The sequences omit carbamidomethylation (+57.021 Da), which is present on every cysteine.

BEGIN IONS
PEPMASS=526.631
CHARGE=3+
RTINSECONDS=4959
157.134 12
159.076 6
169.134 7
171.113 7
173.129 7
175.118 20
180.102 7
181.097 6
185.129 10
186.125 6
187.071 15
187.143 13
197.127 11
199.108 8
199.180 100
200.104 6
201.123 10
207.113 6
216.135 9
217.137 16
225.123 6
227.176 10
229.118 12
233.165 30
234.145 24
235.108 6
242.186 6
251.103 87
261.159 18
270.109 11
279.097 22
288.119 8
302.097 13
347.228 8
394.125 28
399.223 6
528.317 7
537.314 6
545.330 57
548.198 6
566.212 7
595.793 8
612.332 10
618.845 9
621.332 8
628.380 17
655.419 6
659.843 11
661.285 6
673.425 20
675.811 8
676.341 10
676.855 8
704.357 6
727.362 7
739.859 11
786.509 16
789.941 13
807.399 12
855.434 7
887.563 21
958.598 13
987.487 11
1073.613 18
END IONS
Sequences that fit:
  LIDYDATLKPTLSK, 99%
Modified residues: none; Chemical formula: C72H120N16O23; Theoretical neutral mass: 1576.8712 Da; Bond coverage: 10 of 13; Protein match: Small ribosomal subunit protein uS9 (rpsI, Q1LRC9); Precursor neutral mass: 1576.871 Da; Residues the ladder does not order: P10-T11, S13-K14
Annotation: 234.145 = y2+ | 347.228 = y3+ | 545.330 = y5+ | 673.425 = y6+ | 786.509 = y7+ | 887.563 = y8+ | 958.598 = y9+ | 1073.613 = y10+ | 537.314 = y10++ | 618.845 = y11++ | 227.176 = b2+ | 216.135 = y2-H2O+ | 655.419 = y6-H2O+ | 199.180 = a2+ | 270.109 = DAT-H2O internal | 288.119 = DAT internal | 394.125 = DYD internal | 399.223 = PTLS internal

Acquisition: The specimen is from Cupriavidus metallidurans CH34. Sample details: medium: Tris-buffered mineral salt medium with sodium gluconate. enzyme=trypsin. Spectra were recorded on Orbitrap Exploris 480 using HCD fragmentation.